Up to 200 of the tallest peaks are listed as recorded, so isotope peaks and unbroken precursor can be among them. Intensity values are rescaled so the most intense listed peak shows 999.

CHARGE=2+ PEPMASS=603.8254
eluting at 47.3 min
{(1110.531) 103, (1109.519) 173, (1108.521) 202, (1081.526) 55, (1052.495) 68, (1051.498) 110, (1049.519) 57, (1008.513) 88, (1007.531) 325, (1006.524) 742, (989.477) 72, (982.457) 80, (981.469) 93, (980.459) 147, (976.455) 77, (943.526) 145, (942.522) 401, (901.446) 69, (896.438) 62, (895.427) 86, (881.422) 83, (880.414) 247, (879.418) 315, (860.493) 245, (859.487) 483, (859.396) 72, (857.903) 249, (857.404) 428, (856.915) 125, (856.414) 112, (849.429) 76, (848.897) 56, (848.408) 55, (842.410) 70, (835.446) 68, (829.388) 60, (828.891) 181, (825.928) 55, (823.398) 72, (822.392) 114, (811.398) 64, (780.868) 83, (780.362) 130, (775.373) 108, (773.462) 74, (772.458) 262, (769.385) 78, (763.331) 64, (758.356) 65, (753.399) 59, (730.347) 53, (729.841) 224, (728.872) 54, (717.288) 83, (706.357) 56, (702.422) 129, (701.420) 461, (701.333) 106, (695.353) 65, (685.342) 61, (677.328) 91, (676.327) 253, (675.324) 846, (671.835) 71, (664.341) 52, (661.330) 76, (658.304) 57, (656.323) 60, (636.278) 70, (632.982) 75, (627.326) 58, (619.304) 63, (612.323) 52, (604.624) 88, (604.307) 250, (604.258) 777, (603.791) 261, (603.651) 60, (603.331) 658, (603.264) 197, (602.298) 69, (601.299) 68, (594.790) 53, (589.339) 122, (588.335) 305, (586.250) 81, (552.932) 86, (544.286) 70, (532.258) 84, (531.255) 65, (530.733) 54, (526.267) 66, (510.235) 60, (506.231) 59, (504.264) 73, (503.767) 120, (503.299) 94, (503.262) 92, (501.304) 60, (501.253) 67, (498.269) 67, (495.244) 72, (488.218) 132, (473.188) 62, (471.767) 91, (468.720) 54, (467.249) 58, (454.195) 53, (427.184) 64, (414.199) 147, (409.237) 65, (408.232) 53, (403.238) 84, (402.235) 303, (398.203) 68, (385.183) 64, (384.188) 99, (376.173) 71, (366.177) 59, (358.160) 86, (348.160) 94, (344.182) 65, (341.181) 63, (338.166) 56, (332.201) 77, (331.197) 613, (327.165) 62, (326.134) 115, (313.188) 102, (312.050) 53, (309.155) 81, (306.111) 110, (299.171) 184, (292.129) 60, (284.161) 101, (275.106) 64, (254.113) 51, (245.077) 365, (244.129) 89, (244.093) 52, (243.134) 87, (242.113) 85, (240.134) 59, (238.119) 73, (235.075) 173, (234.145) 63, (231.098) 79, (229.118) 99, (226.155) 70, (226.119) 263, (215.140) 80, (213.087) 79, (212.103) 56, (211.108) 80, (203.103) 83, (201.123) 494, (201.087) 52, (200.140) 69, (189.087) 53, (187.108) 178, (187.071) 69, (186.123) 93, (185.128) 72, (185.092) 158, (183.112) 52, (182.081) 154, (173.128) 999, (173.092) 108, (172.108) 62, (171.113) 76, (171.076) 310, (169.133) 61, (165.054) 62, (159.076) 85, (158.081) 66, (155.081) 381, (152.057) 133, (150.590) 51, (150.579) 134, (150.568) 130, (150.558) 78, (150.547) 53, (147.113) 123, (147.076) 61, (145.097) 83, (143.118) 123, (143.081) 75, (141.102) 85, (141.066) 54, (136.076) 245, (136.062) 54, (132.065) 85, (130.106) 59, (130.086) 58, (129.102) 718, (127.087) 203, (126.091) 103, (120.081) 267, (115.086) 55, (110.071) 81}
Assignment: TVM(+15.99)SALSVAPSK, probability 99%
Intensity explained: 31%
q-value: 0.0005
Measured neutral mass: 1205.636 Da
Stretches of unproven order: T1-V2
Peak identities: y1 147.113, y2 234.145, y3 331.197, y4 402.235, y5 501.304, y6 588.335, y7 701.420, y8 772.458, y9 859.487, y10 1006.524, y10++ 503.767, b2 201.123, b3 348.160, b5 506.231, y1-H2O 129.102, y1-NH3 130.086, y3-H2O 313.188, y10-CH4SO 942.522, y10-CH4SO++ 471.767, b2-H2O 183.112, b3-CH4SO 284.161, b5-H2O 488.218, b6-H2O 601.299, a2 173.128, internal-M(+15.99)SA 306.111, y1-H2O M+1 130.106, y3 M+1 332.201, y4 M+1 403.238, y6 M+1 589.339, y7 M+1 702.422, y8 M+1 773.462, y9 M+1 860.493, y10-CH4SO M+1 943.526, y10 M+1 1007.531

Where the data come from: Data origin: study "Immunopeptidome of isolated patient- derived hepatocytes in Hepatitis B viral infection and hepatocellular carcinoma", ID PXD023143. This one is from Homo sapiens. Experimental condition: extract: HLA-I bound peptides (immunoprecipitation). Protease digestion: not performed. Acquisition: HCD on Orbitrap Fusion Lumos.